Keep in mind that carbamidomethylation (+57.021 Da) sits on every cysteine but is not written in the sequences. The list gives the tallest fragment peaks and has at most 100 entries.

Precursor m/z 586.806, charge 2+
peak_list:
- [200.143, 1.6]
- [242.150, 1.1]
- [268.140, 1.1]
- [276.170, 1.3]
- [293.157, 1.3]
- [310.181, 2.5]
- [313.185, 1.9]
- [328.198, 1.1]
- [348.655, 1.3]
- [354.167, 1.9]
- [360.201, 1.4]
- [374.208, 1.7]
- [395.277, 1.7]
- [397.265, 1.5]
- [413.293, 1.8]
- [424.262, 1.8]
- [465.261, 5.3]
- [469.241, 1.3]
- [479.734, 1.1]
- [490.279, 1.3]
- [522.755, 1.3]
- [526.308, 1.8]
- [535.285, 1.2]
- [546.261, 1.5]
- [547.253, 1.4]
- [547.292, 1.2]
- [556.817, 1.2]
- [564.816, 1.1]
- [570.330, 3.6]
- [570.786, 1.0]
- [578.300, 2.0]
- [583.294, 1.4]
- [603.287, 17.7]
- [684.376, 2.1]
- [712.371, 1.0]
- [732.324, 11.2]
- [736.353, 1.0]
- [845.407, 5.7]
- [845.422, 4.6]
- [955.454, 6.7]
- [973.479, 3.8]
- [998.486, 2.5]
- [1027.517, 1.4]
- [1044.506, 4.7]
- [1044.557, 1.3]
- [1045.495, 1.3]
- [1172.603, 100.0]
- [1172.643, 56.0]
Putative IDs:
#1 KAQLEGGDAAGR: 0.99
Modifications: none
Theoretical neutral mass: 1171.5945 Da
Intensity explained: 62%
Backbone bonds with an ion: 9 of 11
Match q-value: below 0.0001
Protein: Sodium export permease protein (CCNA_03407, A0A0H3CBI4)
Position in protein: 99-110
Organism: Caulobacter vibrioides
Precursor neutral mass: 1171.597 Da
Marked peaks:
374.21 → y(4)
546.26 → y(6)
603.29 → y(7)
732.32 → y(8)
845.41 → y(9)
973.48 → y(10)
1044.51 → y(11)
522.76 → y(11)++
200.14 → b(2)
328.20 → b(3)
570.33 → b(5)
684.38 → b(7)
998.49 → b(11)
955.45 → y(10)-H2O
424.26 → b(4)-NH3
578.30 → prec-NH3++
1172.60 → prec
313.19 → int AQL

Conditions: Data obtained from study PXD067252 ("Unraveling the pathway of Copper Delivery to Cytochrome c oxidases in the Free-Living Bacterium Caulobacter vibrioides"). Material from Caulobacter vibrioides NA1000 was analysed. Experimental condition: strain: NA1000; material: whole cells. The proteins underwent trypsin digestion. For these measurements the instrument was timsTOF Pro.